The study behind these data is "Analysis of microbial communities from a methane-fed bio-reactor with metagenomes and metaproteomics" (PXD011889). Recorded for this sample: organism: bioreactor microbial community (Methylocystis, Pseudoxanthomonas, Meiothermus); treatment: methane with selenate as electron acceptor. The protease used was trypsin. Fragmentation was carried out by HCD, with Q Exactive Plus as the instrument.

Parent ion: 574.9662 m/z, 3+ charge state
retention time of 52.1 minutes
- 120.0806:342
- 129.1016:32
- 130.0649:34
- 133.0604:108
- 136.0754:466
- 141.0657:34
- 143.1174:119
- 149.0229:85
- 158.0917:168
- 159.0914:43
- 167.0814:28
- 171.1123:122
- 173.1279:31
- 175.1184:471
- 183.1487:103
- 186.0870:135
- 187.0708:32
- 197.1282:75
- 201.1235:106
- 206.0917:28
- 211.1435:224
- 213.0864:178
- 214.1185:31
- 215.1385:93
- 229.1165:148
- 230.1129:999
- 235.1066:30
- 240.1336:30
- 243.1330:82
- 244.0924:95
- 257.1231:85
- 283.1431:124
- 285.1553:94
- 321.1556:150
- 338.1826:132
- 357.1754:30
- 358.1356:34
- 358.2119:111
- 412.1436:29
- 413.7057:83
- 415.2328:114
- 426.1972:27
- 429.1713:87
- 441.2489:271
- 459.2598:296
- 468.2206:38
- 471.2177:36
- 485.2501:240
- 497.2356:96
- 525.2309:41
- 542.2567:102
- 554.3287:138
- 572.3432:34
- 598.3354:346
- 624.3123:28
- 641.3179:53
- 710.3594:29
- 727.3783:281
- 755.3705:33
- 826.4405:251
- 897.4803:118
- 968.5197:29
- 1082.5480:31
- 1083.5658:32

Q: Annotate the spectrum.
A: 175.12 y_1, 338.18 y_2, 485.25 y_3, 243.13 y_3^2, 598.34 y_4, 727.38 y_5, 826.44 y_6, 897.48 y_7, 968.52 y_8, 1082.55 y_9, 171.11 b_2, 357.18 b_4, 471.22 b_5, 542.26 b_6, 641.32 b_7, 755.37 b_8, 158.09 y_1-NH3, 321.16 y_2-NH3, 468.22 y_3-NH3, 710.36 y_5-NH3, 525.23 b_6-NH3, 143.12 a_2, 186.09 internal-NA, 187.07 internal-GE, 201.12 internal-VE-CO, 214.12 internal-VN, 229.12 internal-VE, 244.09 internal-EN, 257.12 internal-NAA, 285.16 internal-NAV, 358.14 internal-GGEN, 120.08 immonium F, 136.08 immonium Y

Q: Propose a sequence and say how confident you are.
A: LGGENAVNAAVELFYR
Confidence: 99%

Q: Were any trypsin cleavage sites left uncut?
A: No missed sites.

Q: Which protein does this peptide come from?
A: Group 1 truncated hemoglobin (EHO51_19750, A0A3G8MB46, Methylocystis rosea), residues 8 to 23.

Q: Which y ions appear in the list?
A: y1, y2, y3, y4, y5, y6, y7, y8 and y9.